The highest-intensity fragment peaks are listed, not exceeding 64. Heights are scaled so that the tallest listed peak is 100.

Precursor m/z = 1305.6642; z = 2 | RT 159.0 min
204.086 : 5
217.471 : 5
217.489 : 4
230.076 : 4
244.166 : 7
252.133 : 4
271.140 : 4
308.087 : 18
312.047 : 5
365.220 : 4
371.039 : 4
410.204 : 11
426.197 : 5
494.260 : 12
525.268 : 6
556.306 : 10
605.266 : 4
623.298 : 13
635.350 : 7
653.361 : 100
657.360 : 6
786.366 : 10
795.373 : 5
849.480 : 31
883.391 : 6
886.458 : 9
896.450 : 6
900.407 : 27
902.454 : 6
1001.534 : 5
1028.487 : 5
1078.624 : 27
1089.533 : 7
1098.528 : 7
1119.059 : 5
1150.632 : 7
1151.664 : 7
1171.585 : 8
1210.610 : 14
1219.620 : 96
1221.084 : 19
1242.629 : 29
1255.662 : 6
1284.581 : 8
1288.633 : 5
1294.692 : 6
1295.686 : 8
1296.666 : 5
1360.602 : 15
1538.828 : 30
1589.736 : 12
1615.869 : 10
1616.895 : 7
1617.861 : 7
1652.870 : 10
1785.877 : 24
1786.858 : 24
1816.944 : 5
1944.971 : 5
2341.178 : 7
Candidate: TAPPGLEEYNPFTDTKPVPPGSAPK (0.99)
Modified residues: none
Molecular formula: C119H180N28O38
Share of listed intensity explained: 53%
Bonds covered: 12 of 24
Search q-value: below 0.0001
From protein: Secretory carrier-associated membrane protein (scamp1, Q6P0B3)
Protein's organism: Danio rerio
Measured neutral mass: 2609.314 Da
Fragment matches:
244.166 → y2
556.306 → y6
653.361 → y7
849.480 → y9
1078.624 → y11
1294.692 → y13
1538.828 → y15
1652.870 → y16
1944.971 → y18
2341.178 → y22
1219.620 → y23^2+
795.373 → b8
635.350 → y7-18
1028.487 → y19-18^2+
1210.610 → y23-18^2+
252.133 → b3-18
1296.666 → parent-18^2+
365.220 → PPGL internal
410.204 → PPGSA internal
494.260 → PPGLE internal
1295.686 → y13 M+1

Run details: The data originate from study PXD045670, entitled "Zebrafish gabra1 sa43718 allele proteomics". Organism of origin: Danio rerio. Sample details: material: whole brain homogenate. Enzyme: trypsin. Acquisition instrument: Q Exactive.